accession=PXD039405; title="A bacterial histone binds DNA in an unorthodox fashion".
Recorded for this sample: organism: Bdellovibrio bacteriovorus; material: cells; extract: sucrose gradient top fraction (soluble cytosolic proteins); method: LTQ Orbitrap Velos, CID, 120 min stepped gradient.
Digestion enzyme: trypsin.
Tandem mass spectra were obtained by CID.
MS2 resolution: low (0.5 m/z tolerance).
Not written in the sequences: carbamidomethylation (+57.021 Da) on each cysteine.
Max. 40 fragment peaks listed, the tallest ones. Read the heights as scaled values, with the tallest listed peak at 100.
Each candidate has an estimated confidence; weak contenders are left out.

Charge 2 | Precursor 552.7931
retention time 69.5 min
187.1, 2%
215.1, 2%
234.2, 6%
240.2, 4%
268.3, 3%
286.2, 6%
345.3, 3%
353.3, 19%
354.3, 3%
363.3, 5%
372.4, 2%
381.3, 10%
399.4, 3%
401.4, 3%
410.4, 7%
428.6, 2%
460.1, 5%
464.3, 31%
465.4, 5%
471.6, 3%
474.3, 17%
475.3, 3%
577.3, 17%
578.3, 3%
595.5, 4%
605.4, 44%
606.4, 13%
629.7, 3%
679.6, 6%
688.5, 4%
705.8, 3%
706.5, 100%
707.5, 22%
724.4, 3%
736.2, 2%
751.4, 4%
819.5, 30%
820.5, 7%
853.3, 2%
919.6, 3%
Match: EGVITIEESK (confidence 0.99)
Calculated mass: 1103.5710 Da
Error: +0.6 ppm
Bonds covered: 6 of 9
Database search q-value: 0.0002
Protein match: Chaperonin GroEL (groEL, Q6MRI1)
Organism: Bdellovibrio bacteriovorus
Neutral mass: 1103.572 Da
Residues the ladder does not order: E1-G2, I6-E7, S9-K10
Peaks accounted for: 187.1 = b2; 234.2 = y2; 268.3 = b3-H2O; 286.2 = b3; 363.3 = y3; 381.3 = b4-H2O; 399.4 = b4; 410.4 = y7++; 474.3 = y4-H2O; 595.5 = b6-H2O; 605.4 = y5; 606.4 = y5 isotope; 706.5 = y6; 707.5 = y6 isotope; 724.4 = b7-H2O; 819.5 = y7; 820.5 = y7 isotope